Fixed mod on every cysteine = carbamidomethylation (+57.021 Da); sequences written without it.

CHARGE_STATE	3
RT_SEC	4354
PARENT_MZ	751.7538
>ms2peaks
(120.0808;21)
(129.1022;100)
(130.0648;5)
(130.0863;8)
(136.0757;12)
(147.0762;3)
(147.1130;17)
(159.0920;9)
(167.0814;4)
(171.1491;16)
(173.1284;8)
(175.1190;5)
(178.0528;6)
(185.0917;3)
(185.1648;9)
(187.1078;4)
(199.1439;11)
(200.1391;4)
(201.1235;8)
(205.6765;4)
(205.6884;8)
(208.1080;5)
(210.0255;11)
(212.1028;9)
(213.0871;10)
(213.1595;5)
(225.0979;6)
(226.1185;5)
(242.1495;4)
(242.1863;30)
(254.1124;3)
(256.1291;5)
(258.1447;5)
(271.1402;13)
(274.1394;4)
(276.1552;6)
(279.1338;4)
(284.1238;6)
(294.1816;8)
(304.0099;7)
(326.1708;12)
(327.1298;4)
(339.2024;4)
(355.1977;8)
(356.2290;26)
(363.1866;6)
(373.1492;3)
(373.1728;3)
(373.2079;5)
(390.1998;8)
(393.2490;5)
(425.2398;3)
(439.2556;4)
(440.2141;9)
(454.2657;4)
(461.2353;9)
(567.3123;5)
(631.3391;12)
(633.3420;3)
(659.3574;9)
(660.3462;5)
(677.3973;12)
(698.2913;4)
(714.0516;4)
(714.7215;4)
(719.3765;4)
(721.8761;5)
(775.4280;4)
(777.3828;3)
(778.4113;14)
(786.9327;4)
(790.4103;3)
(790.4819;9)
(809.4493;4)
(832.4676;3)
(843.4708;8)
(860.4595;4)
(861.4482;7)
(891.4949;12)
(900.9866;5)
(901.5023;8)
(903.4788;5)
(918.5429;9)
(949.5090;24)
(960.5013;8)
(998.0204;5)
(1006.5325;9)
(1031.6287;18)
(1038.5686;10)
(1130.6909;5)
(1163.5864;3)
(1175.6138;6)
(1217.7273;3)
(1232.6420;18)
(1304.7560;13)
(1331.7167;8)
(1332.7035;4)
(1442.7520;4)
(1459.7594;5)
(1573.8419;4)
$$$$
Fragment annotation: 147.1130 [y1 +K] | 276.1552 [y2 +E] | 390.1998 [y3 +N] | 461.2353 [y4 +A] | 631.3391 [y6 +GL] | 778.4113 [y7 +F] | 891.4949 [y8 +L] | 1038.5686 [y9 +F] | 1175.6138 [y10 +H] | 1232.6420 [y11 +G] | 1331.7167 [y12 +V] | 1459.7594 [y13 +Q] | 786.9327 [y14 2+ +I] | 843.4708 [y15 2+ +L] | 900.9866 [y16 2+ +D] | 949.5090 [y17 2+ +P] | 633.3420 [y17 3+] | 1006.5325 [y18 2+ +N] | 714.0516 [y19 3+ +K] | 242.1863 [b2 +LK] | 356.2290 [b3 +N] | 129.1022 [y1-H2O] | 130.0863 [y1-NH3] | 258.1447 [y2-H2O] | 373.1728 [y3-NH3] | 1442.7520 [y13-NH3] | 721.8761 [y13-NH3 2+] | 998.0204 [y18-NH3 2+] | 339.2024 [b3-NH3] | 242.1495 [int GLA] | 326.1708 [int PDL] | 327.1298 [int NPD] | 439.2556 [int PDLI] | 440.2141 [int NPDL] | 567.3123 [int PDLIQ] | 120.0808 [imm F]
Rank 1: LKNPDLIQVGHFLFGLANEK - confident
PTMs: none; Matched intensity: 51%; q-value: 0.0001; Protein: NACHT, LRR and PYD domains-containing protein 7 (NLRP7, Q8WX94); Protein positions: 510-529; Order not fixed by the main ion series: G15-L16

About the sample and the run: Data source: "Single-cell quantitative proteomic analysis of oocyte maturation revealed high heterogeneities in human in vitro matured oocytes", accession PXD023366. organism=Homo sapiens. Conditions of this sample: material: oocyte (single cell); time: germinal vesicle stage; treatment: none (immature). Protease for the digest: trypsin. MS/MS on Q Exactive HF, fragmentation by HCD.